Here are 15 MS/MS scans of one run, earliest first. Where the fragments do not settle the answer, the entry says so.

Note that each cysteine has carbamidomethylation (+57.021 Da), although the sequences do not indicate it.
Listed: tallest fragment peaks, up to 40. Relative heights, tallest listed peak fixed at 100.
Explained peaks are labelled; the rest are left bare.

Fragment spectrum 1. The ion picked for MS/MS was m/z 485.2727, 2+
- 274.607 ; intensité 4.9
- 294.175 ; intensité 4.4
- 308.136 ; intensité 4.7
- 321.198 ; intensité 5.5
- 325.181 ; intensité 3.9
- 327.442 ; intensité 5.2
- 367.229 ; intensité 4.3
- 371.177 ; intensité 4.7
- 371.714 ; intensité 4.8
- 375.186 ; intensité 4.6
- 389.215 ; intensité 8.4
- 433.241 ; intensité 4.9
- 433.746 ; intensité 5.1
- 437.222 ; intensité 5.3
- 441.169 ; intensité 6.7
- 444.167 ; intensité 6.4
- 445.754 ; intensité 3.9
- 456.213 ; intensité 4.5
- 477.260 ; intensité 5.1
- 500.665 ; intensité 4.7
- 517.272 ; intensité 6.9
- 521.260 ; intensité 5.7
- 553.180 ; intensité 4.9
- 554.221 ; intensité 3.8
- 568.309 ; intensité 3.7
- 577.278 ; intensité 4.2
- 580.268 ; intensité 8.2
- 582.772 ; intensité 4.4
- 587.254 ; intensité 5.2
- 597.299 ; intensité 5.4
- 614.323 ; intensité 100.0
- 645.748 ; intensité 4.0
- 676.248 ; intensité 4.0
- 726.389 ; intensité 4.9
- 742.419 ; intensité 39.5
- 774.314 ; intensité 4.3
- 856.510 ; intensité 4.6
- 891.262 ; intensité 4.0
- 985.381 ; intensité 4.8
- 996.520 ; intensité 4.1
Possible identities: unassigned

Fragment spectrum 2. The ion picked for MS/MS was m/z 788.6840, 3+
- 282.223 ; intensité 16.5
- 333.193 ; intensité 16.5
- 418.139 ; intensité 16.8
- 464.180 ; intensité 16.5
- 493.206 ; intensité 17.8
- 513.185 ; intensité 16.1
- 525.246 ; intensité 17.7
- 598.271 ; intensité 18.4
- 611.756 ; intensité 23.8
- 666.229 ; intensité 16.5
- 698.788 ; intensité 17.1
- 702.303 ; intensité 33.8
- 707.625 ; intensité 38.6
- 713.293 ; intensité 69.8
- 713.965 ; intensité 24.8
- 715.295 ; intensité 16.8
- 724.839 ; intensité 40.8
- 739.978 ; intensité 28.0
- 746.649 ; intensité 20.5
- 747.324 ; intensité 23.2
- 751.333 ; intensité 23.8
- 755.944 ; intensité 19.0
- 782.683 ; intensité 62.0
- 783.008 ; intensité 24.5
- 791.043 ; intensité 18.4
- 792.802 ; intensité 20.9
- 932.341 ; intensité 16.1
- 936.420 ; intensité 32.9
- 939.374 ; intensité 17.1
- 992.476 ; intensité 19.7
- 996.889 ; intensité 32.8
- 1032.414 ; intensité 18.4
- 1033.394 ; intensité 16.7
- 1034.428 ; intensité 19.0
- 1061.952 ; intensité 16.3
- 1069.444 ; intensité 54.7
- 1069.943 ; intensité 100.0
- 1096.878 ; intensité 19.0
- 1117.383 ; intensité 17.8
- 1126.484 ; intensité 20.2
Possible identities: not identified

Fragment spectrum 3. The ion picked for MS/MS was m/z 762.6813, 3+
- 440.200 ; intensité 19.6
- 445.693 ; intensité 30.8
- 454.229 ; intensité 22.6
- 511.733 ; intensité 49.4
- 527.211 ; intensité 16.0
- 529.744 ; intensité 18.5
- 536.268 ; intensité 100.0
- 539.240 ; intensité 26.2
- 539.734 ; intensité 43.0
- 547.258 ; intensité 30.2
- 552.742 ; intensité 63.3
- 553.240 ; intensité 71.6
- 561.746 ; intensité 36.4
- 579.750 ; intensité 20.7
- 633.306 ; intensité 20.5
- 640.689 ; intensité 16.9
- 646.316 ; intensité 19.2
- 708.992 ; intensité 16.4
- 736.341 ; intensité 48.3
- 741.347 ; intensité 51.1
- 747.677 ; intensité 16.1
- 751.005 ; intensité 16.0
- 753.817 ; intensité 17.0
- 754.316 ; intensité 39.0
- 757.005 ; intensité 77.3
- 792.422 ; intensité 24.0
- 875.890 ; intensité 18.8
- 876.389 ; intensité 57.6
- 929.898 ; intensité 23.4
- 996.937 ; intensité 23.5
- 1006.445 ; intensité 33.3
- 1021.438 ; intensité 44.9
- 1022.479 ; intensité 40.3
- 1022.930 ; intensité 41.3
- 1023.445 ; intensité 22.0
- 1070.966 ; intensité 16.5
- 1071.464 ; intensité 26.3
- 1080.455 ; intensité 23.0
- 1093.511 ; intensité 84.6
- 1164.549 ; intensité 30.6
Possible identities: no peptide assigned

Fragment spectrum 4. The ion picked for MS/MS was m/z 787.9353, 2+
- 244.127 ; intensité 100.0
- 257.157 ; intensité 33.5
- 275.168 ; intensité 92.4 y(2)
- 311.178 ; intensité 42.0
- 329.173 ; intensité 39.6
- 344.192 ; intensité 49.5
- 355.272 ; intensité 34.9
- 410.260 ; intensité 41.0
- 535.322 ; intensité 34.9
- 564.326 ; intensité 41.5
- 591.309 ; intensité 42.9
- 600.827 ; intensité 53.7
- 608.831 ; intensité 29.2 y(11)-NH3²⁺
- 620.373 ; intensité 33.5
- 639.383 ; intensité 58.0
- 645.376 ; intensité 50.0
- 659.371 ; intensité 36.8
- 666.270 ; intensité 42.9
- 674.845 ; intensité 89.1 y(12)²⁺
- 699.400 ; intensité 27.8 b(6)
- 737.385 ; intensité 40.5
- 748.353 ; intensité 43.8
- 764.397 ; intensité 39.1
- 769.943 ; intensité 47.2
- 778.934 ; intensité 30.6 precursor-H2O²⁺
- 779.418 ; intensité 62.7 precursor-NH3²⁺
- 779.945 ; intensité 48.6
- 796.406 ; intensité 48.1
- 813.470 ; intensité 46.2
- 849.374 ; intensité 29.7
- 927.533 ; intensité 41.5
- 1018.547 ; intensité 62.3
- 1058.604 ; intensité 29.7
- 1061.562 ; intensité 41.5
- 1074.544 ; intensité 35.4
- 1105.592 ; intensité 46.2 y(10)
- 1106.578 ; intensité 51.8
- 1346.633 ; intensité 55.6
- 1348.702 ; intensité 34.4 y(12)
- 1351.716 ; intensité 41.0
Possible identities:
* IIDKTQLNSSSLQK	tentative

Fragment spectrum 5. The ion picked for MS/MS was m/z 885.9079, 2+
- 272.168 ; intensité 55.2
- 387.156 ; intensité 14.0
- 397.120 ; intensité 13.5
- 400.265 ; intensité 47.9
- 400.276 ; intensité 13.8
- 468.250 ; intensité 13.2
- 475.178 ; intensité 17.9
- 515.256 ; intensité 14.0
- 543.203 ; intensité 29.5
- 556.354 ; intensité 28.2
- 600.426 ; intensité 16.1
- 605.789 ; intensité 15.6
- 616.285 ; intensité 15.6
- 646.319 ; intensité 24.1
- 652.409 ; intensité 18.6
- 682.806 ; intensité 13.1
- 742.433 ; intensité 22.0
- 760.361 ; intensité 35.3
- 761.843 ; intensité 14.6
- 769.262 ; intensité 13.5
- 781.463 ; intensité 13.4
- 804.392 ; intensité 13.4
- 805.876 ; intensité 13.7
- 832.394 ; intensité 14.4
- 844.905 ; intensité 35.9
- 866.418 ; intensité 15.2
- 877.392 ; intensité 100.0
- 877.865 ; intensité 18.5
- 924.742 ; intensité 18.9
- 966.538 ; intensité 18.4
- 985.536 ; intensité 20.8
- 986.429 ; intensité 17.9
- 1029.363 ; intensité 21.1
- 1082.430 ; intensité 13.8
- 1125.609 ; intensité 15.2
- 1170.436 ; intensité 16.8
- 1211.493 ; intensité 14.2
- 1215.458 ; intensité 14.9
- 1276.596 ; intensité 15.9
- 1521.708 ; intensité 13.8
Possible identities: no reliable match

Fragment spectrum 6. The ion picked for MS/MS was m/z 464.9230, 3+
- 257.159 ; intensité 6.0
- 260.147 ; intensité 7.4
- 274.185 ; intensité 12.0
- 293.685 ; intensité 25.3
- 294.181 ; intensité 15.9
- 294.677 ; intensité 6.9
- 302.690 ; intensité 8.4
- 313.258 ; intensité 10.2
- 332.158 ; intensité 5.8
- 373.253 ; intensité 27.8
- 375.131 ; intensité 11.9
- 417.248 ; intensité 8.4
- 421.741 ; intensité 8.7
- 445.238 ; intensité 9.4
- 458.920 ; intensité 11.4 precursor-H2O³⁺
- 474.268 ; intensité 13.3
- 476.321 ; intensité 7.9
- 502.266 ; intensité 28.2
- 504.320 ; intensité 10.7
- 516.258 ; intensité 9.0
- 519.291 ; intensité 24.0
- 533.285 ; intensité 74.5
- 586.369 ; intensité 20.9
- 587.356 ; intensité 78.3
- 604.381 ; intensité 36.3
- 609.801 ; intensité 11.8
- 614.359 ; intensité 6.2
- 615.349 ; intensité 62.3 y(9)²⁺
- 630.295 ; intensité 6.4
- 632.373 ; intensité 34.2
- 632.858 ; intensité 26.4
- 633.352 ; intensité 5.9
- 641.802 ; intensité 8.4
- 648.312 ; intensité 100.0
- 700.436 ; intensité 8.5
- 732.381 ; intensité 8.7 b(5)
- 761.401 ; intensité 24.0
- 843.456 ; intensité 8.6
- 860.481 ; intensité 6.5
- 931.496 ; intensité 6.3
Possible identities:
* YRQQRPLEFR	doubtful

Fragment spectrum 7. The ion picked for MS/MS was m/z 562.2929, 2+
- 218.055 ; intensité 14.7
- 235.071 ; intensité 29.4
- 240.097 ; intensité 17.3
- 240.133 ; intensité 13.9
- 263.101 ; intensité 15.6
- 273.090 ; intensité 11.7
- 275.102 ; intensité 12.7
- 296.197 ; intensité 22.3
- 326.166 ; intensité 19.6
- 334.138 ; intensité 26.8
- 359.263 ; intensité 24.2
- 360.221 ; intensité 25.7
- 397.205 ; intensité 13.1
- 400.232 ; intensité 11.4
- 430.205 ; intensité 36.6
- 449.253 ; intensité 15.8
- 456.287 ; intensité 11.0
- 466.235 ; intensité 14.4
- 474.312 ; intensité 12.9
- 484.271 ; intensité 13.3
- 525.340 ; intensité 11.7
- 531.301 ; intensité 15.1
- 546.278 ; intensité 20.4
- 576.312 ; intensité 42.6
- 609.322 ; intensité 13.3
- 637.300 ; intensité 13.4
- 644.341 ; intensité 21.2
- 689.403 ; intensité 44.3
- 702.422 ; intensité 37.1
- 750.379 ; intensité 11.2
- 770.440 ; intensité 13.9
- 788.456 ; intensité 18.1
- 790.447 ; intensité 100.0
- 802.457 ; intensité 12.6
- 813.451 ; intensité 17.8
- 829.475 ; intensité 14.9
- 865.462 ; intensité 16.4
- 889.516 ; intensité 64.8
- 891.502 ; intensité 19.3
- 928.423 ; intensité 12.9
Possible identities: unassigned

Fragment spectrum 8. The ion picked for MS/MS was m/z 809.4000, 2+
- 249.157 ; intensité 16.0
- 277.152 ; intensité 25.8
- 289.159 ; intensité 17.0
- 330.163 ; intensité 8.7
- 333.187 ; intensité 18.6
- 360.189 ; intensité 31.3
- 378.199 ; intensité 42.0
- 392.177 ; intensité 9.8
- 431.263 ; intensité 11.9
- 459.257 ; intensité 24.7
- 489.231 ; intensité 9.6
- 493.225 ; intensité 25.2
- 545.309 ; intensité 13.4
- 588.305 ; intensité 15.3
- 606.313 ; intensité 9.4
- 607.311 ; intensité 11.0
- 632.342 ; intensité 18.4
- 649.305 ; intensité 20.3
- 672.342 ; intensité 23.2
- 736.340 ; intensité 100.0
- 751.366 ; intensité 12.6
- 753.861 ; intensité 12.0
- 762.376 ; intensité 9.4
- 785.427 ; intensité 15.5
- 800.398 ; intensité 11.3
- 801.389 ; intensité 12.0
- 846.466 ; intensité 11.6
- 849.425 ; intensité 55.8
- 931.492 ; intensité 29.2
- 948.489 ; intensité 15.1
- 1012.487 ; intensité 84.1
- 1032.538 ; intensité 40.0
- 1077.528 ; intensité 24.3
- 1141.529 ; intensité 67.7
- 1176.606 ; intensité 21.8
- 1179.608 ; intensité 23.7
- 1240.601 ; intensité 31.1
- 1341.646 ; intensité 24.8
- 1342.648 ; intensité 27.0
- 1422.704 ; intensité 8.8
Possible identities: no peptide assigned

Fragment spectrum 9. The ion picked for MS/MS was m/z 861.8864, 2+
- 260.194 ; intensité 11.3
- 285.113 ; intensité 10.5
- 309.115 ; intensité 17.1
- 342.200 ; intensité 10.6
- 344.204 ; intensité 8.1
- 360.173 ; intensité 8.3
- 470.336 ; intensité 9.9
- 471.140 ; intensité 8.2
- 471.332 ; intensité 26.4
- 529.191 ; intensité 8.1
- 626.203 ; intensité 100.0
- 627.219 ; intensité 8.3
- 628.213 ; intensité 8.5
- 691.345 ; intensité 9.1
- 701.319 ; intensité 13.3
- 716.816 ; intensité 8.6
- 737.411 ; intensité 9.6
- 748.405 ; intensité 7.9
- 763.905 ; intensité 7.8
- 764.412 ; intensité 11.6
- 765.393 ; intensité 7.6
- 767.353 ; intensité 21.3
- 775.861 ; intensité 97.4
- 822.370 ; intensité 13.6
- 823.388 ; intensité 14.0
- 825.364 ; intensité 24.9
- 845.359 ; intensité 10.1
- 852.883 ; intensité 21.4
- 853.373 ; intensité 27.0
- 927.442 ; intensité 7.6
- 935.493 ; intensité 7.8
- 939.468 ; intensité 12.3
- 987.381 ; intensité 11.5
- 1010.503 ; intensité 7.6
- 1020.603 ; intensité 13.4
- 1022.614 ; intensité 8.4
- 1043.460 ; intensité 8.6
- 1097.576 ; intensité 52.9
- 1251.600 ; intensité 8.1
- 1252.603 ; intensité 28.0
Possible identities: unidentified

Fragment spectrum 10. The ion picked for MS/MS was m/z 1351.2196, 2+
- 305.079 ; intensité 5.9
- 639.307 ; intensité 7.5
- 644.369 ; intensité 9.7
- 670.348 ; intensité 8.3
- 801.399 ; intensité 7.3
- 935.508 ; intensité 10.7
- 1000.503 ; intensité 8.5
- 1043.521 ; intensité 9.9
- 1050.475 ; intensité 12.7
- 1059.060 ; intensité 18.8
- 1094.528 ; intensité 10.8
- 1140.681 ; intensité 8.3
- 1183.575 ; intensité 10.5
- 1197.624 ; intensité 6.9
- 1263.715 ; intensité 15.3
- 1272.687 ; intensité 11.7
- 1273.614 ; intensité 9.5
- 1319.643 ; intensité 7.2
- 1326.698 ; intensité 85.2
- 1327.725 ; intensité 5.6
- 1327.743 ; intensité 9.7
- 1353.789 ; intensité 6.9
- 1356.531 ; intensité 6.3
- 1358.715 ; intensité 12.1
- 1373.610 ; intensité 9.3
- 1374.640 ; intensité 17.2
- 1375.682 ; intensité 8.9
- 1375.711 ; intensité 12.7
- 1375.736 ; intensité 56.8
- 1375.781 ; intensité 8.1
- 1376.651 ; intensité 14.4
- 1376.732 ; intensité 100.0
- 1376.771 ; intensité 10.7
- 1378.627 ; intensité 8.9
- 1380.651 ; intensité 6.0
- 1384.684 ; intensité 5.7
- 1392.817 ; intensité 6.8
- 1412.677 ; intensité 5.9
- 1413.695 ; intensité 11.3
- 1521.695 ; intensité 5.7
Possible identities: unassigned

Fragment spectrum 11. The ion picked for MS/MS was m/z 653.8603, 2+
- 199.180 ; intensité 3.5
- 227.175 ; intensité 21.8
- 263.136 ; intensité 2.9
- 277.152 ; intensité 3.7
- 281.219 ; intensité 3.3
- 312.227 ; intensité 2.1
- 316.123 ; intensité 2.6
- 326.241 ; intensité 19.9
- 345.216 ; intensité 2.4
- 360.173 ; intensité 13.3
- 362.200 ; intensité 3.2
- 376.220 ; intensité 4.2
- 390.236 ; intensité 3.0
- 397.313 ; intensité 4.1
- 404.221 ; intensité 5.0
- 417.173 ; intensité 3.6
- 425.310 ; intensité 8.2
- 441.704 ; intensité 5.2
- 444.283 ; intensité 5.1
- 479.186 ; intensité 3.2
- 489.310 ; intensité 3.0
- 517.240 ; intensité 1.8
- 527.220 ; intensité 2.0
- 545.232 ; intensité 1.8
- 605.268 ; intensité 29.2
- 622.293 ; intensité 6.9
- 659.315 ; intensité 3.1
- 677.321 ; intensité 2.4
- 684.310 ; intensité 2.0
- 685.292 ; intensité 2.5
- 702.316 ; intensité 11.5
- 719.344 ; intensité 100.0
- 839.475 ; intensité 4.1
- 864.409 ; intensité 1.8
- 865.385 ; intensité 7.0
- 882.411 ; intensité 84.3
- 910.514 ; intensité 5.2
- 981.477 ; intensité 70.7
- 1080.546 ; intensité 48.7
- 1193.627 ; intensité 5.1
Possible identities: unidentified

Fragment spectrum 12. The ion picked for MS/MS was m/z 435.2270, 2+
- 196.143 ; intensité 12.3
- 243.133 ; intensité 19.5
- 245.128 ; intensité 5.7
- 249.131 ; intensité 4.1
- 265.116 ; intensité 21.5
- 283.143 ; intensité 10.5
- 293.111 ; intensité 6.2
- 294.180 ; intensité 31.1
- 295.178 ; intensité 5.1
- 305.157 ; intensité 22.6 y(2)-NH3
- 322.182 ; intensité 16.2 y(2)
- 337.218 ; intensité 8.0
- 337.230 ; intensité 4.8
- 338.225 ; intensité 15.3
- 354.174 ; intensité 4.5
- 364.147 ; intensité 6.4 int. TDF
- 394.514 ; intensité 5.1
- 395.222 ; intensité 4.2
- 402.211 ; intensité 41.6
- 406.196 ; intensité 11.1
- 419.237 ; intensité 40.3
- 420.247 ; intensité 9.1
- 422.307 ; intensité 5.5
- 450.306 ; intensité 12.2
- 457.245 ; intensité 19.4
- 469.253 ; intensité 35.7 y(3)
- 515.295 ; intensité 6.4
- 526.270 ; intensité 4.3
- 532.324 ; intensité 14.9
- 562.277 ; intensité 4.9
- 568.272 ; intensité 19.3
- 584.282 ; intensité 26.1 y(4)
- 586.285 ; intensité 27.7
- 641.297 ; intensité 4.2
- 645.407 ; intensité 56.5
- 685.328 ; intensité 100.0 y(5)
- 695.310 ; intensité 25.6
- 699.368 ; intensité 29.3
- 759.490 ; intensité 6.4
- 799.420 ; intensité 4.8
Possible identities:
* ALTDFFR	leaning

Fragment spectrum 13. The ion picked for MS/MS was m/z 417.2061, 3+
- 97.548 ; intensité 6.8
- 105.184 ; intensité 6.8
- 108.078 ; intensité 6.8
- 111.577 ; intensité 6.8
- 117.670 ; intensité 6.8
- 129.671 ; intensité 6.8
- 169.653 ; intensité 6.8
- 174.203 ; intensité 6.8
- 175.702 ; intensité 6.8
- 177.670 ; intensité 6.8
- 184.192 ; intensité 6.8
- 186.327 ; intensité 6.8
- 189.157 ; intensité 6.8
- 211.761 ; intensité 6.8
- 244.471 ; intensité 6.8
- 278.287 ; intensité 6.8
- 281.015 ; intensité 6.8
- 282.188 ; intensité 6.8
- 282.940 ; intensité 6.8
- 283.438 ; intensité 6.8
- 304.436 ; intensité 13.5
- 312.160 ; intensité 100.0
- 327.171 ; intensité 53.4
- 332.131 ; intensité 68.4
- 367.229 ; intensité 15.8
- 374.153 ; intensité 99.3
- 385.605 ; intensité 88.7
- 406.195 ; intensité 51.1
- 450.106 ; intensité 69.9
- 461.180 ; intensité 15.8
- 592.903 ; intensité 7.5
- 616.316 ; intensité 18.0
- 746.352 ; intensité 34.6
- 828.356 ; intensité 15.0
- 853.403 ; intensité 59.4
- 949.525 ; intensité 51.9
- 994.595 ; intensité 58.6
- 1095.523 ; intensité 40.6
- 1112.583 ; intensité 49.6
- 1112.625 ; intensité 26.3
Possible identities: not identified

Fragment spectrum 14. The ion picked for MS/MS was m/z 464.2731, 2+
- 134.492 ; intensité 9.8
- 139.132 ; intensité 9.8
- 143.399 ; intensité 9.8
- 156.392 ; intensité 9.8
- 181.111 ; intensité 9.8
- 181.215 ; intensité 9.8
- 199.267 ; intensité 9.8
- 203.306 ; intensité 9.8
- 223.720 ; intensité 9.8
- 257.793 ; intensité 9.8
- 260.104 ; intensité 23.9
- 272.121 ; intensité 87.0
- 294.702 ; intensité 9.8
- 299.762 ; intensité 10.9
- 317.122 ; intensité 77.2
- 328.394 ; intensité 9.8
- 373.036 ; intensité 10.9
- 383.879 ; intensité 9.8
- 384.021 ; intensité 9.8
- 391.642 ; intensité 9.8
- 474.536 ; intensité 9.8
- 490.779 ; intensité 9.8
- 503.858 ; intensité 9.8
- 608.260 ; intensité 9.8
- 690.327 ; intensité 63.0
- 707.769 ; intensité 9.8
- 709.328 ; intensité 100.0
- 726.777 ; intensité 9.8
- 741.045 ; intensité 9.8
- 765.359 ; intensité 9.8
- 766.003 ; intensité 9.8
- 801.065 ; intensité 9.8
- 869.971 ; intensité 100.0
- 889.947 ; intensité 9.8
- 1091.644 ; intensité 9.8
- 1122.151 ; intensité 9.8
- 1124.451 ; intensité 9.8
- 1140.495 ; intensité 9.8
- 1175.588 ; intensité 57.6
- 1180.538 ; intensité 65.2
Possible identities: unassigned

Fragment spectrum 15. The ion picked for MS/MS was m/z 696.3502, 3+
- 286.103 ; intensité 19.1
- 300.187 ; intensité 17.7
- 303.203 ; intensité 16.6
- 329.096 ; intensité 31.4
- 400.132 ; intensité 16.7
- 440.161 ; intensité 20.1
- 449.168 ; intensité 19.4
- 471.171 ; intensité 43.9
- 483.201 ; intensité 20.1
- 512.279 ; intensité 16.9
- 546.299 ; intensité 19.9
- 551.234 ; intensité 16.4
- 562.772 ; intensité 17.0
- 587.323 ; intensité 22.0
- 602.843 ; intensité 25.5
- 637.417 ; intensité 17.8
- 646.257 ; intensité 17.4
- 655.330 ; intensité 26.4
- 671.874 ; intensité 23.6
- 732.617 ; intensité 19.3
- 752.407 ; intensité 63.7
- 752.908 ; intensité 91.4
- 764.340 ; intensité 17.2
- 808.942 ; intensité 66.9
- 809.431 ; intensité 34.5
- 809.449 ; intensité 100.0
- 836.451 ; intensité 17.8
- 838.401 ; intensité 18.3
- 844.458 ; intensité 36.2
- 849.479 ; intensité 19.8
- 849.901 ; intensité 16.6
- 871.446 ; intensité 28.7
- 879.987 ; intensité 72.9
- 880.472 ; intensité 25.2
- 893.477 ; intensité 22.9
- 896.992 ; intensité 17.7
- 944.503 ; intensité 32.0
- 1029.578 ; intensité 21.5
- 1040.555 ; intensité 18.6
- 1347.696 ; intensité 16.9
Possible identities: no peptide assigned

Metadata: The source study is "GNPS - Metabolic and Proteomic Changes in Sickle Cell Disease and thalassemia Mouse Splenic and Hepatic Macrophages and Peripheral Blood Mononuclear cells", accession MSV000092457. This one is from Mus musculus. The study asks how macrophage metabolism and proteome are reprogrammed in two mouse models of beta-globin disorders: Berkeley sickle cell mice (Berk-ss) and beta-thalassemia mice (Hbbth3/+). Both are compared with background C57BL6/J mice. Spleen macrophages, liver macrophages and peripheral blood mononuclear cells were profiled by metabolomics and proteomics. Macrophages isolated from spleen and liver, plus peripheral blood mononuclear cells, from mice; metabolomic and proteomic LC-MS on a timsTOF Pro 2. The sample: material: spleen macrophages; health: beta-thalassemia; genotype: Hbbth3/+ (heterozygous beta1/beta2 globin deletion). Protein cleavage by trypsin. Instrument = timsTOF Pro 2.